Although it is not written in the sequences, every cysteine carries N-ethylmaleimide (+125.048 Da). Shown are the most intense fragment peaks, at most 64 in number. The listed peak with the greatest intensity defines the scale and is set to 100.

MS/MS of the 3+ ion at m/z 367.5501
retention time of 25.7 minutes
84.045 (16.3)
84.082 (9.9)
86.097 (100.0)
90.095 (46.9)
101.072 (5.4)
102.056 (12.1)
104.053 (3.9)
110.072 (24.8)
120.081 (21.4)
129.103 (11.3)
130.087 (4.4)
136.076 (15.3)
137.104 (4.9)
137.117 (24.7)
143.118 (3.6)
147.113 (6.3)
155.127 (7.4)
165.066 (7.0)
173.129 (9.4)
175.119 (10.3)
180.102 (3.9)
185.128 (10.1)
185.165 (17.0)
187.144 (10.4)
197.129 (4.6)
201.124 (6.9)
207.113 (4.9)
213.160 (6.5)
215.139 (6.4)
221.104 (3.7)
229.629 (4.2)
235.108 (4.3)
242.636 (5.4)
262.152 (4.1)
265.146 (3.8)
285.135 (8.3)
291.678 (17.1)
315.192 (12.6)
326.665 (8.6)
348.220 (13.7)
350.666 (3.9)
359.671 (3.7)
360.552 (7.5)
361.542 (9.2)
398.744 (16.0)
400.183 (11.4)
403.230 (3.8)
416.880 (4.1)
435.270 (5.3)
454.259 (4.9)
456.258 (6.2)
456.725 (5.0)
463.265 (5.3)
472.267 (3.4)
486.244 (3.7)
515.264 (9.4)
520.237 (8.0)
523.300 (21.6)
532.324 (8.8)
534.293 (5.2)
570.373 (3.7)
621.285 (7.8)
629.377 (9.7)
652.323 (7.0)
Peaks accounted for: 185.128 -> y1, 435.270 -> y3, 532.324 -> y4, 629.377 -> y5, 315.192 -> y5^2, 472.267 -> b4, 454.259 -> b4-H2O, 361.542 -> p-H2O^3, 86.097 -> immonium L/I, 110.072 -> immonium H, 136.076 -> immonium Y
Putative IDs:
1. K(+8.01)AYTPPHLR(+10.01)	0.30
Measured neutral mass: 1099.628 Da

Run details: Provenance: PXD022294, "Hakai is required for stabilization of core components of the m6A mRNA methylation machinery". The sample was taken from Drosophila melanogaster. The digesting enzyme was trypsin. Instrument used: Q Exactive Plus. Fragmentation used: HCD.